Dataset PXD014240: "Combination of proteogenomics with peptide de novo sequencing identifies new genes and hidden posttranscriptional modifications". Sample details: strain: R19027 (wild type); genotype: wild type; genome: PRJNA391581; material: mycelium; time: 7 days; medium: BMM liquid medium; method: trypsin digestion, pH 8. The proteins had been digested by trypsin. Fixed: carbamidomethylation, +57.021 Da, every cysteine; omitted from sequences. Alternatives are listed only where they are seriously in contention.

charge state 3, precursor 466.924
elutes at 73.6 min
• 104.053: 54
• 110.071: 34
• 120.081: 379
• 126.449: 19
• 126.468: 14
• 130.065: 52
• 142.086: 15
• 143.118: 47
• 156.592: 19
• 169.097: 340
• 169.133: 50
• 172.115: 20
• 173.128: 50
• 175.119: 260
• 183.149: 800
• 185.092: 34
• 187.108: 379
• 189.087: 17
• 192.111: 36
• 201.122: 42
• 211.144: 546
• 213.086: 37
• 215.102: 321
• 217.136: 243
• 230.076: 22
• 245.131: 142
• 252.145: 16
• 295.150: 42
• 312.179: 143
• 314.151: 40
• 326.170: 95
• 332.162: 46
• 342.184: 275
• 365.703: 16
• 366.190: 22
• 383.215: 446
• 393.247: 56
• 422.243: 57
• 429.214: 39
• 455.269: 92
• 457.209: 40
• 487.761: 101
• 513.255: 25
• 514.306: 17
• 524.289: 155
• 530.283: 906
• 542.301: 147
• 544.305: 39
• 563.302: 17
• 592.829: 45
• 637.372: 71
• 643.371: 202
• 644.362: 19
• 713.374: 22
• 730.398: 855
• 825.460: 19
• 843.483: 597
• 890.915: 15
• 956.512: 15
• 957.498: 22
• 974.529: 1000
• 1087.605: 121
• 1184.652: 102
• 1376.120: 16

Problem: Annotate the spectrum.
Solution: 175.119 y1+ +R | 312.179 y2+ +H | 156.592 y2++ | 383.215 y3+ +A | 192.111 y3++ | 530.283 y4+ +F | 643.371 y5+ +I | 730.398 y6+ +S | 365.703 y6++ | 843.483 y7+ +L | 422.243 y7++ | 974.529 y8+ +M | 487.761 y8++ | 544.305 y9++ +I | 1184.652 y10+ +P | 592.829 y10++ | 215.102 b2+ +VD | 295.150 y2-NH3+ | 366.190 y3-NH3+ | 513.255 y4-NH3+ | 713.374 y6-NH3+ | 825.460 y7-H2O+ | 956.512 y8-H2O+ | 957.498 y8-NH3+ | 187.108 a2+ | 173.128 internal LS-CO | 183.149 internal PI-CO | 185.092 internal DP-CO | 201.122 internal LS | 211.144 internal PI | 213.086 internal DP | 217.136 internal IM-CO | 245.131 internal IM | 314.151 internal MLS-H2O | 326.170 internal DPI | 332.162 internal MLS | 342.184 internal PIM | 455.269 internal PIML | 457.209 internal DPIM | 542.301 internal PIMLS | 104.053 Imm-M | 110.071 Imm-H | 120.081 Imm-F

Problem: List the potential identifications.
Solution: {"VDPIMLSIFAHR": "99%"}

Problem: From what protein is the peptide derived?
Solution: 5-oxoprolinase (SMACR_03136, A0A8S8ZXX1), residues 775 to 786.

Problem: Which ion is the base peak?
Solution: The ion y8+ accounts for m/z 974.529: the last 8 residues (MLSIFAHR), charge 1+.

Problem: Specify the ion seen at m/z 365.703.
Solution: The ion observed at m/z 365.703 is y6++. It represents the last 6 residues (SIFAHR), charge 2+.